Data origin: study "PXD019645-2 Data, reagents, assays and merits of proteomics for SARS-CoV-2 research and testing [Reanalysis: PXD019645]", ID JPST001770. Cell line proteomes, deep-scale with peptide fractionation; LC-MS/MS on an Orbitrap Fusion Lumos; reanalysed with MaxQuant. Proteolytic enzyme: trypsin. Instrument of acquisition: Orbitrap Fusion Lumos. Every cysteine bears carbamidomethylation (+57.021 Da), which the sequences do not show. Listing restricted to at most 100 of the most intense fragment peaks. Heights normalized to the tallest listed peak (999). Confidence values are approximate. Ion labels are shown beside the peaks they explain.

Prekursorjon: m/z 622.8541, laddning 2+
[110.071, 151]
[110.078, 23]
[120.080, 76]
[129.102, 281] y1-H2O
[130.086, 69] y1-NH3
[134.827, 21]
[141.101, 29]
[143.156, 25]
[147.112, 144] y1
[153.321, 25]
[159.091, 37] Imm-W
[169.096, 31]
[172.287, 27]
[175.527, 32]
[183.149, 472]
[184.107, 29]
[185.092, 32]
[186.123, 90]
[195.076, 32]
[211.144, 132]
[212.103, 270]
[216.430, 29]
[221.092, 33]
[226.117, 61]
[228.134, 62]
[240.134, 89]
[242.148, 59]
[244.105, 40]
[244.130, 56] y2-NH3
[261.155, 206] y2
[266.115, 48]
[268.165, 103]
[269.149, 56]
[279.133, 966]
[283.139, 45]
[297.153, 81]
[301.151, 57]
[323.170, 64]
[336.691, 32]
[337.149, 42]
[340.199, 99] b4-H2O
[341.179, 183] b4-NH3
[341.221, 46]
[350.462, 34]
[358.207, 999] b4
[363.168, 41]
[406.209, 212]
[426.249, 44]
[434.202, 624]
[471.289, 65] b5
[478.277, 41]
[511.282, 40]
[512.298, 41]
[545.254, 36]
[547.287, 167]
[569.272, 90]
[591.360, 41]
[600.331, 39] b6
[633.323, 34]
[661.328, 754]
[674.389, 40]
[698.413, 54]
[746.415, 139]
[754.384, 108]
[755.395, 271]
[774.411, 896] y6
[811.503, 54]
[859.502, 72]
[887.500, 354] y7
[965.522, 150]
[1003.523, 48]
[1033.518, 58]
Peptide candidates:
  AKSALEVVWNK, 90%
Modifications: none | Formula: C57H93N15O16 | Calculated mass: 1243.6925 Da | Error: +0.9 ppm | Matched intensity: 34% | Backbone bonds with an ion: 5 of 10 | Residues the ladder does not order: A1-A4, V7-W9